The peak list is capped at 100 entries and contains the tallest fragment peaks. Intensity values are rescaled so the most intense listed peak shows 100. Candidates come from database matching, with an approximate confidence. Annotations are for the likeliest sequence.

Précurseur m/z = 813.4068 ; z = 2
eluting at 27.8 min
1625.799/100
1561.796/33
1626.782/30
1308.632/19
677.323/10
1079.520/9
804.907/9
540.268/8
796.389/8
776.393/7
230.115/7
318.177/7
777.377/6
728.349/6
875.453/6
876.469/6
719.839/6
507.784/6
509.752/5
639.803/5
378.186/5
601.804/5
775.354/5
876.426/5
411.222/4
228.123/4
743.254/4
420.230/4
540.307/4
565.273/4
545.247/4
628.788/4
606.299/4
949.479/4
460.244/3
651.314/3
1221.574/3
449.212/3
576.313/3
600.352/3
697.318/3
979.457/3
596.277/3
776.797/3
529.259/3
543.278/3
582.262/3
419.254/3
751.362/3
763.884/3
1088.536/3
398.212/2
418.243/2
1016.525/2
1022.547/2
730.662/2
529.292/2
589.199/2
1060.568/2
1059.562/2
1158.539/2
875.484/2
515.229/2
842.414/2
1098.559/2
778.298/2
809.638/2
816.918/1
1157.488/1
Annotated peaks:
318.177  b_3
411.222  y_3
540.268  y_4
677.323  y_5
719.839  y_12-NH3^2
728.349  y_12^2
776.393  y_6
875.453  y_7
949.479  b_9
1079.520  y_9
1308.632  y_11
1625.799  prec
Interpretation: GLFTQGM[Oxidation]VVHETYK
Assignment confidence: secure, 99%
Also possible: n/a
Modifications: oxidation on M7 | Theoretical neutral mass: 1624.7919 Da | Precursor mass error: +4.4 ppm | Bonds covered: 8 of 13 | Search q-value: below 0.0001 | From protein: Leucine--tRNA ligase (leuS, Q57B80)

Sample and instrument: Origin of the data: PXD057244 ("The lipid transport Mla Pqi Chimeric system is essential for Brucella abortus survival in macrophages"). Sample origin: Brucella abortus. Protein digestion was performed with trypsin. The instrument was timsTOF Pro.